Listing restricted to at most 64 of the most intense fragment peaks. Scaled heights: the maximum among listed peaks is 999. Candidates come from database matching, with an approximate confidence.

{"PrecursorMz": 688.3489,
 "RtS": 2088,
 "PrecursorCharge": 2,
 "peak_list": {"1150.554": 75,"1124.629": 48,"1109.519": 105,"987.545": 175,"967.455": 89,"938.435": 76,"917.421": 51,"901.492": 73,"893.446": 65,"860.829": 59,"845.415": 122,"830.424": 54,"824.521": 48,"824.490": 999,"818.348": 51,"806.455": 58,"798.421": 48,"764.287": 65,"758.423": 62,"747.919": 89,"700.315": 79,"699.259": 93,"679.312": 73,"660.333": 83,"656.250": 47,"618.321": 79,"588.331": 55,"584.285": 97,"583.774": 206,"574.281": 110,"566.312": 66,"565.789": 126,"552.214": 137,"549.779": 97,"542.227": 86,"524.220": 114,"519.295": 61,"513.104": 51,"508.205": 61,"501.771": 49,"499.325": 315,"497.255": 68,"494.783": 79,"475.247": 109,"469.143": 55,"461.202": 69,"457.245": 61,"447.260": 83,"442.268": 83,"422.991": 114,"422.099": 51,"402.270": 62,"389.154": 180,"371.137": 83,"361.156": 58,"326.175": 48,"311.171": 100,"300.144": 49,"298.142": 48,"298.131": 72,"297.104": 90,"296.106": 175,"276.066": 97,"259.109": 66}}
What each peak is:
* 402.27 = y4
* 499.33 = y5 +P
* 824.49 = y8 +PEV
* 987.55 = y9 +Y
* 389.15 = b3 +LDC(+57.02)
* 552.21 = b4 +Y
* 565.79 = y10-17^2+
* 371.14 = b3-18
* 361.16 = a3
* 524.22 = a4
* 326.18 = PEV internal
Proposed sequence: LDC(+57.02)YPEVPAALK (prob. 0.90)
Modifications: carbamidomethylation on C3 | Theoretical neutral mass: 1374.6853 Da | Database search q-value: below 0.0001 | Source protein: (S)-2-haloacid dehalogenase (BruAb1_0587, Q57EG9) | Position in protein: 92-103

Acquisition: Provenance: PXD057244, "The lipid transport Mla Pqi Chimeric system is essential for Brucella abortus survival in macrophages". The analysed material came from Brucella abortus. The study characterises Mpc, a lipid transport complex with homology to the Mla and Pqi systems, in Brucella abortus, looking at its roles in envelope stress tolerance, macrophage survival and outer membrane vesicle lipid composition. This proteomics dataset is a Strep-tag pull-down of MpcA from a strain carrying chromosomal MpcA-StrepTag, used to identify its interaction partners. Enzyme used for proteolysis: trypsin. Note that the instrument was timsTOF Pro.